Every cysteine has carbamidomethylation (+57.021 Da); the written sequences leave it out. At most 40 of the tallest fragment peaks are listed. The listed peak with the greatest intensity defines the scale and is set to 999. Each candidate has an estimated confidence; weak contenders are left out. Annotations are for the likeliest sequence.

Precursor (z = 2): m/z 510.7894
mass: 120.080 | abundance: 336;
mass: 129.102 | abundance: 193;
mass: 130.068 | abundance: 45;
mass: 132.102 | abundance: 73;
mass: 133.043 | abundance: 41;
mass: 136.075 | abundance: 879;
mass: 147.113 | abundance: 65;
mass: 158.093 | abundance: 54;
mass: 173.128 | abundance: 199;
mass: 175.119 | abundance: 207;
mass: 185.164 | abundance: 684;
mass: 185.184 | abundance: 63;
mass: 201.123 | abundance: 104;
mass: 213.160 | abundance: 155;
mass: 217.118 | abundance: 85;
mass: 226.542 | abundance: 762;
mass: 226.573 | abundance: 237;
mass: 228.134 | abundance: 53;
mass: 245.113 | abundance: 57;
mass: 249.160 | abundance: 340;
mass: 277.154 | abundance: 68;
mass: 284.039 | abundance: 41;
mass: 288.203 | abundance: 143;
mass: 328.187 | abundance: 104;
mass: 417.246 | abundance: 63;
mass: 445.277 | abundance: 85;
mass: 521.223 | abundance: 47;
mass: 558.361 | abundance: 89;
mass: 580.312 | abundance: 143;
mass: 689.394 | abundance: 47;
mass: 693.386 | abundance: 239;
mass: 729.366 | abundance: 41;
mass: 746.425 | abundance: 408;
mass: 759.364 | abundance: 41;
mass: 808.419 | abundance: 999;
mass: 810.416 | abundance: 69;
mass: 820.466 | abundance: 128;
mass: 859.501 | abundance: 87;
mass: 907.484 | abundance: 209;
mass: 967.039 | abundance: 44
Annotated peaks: 136.08 -> imm Y, 158.09 -> y1-NH3+, 175.12 -> y1+, 185.16 -> a2+, 213.16 -> b2+, 249.16 -> LY-CO internal, 277.15 -> LY internal, 288.20 -> y2+, 328.19 -> b3+, 417.25 -> y3+, 521.22 -> DLYE internal, 580.31 -> y4+, 693.39 -> y5+, 808.42 -> y6+, 907.48 -> y7+
Peptide: IVDLYELR
Estimated probability: 0.99
Chemical formula: C47H77N11O14
Explained intensity: 56%
Protein match: Alpha-1,4 glucan phosphorylase (CBS1_06535, A0ABX5QUZ0)
Precursor neutral mass: 1019.564 Da
Cleavage: one end was not made by the enzyme
Order taken from the database: none

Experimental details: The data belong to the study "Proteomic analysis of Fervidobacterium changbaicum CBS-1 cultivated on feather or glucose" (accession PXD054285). Species of origin: Fervidobacterium changbaicum. The sample: strain: CBS-1; genome: CP026721. The digest was prepared with trypsin. The instrument was Orbitrap Exploris 480.